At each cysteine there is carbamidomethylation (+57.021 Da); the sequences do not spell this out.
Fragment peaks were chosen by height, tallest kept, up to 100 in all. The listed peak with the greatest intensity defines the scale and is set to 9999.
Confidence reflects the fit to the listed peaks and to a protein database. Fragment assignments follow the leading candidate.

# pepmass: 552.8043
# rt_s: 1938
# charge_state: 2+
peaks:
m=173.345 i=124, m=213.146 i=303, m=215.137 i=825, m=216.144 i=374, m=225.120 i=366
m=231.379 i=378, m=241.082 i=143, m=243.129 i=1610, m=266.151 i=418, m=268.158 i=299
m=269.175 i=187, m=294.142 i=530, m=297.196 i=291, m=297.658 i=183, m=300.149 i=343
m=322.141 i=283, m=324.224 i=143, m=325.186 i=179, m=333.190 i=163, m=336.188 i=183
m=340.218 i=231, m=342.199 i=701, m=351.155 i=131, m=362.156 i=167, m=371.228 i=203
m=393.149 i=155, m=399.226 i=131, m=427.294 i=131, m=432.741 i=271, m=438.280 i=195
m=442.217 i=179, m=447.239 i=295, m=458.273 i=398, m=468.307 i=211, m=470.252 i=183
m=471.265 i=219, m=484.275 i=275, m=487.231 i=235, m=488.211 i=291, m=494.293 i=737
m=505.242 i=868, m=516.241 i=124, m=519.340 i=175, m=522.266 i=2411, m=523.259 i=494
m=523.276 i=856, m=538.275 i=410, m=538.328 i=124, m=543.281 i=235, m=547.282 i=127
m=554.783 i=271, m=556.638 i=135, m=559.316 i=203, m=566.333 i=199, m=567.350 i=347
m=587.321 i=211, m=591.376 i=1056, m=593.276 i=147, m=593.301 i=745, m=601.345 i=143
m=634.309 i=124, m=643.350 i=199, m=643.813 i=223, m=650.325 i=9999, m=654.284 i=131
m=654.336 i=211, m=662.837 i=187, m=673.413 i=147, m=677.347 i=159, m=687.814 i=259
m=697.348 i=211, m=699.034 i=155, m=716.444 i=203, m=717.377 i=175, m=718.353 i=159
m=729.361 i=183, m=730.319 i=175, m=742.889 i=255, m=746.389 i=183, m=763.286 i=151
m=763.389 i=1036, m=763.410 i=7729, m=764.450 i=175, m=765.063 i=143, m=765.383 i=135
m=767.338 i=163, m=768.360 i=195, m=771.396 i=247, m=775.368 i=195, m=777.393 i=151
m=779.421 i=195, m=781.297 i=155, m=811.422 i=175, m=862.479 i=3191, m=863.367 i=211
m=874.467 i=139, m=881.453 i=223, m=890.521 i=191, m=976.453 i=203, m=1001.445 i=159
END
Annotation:
522.266  y4
593.301  y5 +A
650.325  y6 +G
763.410  y7 +L
862.479  y8 +V
342.199  b3 +ELV
505.242  y4-NH3
746.389  y7-NH3
225.120  b2-H2O
494.293  b5-H2O
215.137  a2
Candidate peptides:
1. ELVLGAPSYR: 99%
Modified residues: none
Calculated monoisotopic mass: 1103.5975 Da
Matched intensity: 55%
From protein: Circularly permuted ATP-grasp type 2 protein (CCNA_01674, A0A0H3C758)
Location: 137-146
Order taken from the database: E1-L2, P7-R10

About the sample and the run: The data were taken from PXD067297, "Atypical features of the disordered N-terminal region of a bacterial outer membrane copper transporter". Sample origin: Caulobacter vibrioides NA1000. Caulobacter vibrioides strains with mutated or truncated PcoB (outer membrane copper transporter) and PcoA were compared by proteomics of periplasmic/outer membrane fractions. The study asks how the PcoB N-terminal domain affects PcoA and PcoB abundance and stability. Experimental condition: strain: NA1000; medium: PYE. The peptides result from digestion with trypsin. Instrument: timsTOF Pro.